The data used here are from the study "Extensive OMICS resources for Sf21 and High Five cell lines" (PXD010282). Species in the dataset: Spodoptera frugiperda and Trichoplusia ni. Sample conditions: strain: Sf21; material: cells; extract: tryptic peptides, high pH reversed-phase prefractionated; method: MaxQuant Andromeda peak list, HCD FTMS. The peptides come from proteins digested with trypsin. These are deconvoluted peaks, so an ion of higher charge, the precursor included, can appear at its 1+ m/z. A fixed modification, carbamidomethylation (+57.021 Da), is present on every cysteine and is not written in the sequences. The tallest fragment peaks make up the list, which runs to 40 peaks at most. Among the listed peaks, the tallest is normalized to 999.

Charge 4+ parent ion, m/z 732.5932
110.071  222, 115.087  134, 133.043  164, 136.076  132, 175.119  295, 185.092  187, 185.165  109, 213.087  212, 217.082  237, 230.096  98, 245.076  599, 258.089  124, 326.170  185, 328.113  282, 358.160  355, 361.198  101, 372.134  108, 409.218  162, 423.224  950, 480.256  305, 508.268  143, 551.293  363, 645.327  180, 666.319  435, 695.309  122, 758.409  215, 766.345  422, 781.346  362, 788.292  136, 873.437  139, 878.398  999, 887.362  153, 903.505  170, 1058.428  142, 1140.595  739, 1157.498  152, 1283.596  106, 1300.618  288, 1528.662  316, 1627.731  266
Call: DELLAAQPDHDAHDVPPIDPDDAAAYR [90%]
Mods: none | Formula: C126H187N35O46 | Monoisotopic mass: 2926.3369 Da | Error: +2.3 ppm | Explained intensity: 67% | Cleavages seen: 11 of 26 | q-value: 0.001 | Precursor neutral mass: 2926.344 Da
Peak assignments:
mz,ion
878.398,y8
423.224,int. PPID
245.076,b2
666.319,y6
551.293,y5
781.346,y7
358.160,b3
1528.662,b14
480.256,y4
175.119,y1
1300.618,y12
328.113,int. DPD
1627.731,b15
217.082,a2
110.071,imm(H)
213.087,int. PD
185.092,int. PD-CO
326.170,int. PID
409.218,y3
136.076,imm(Y)
1283.596,y12-NH3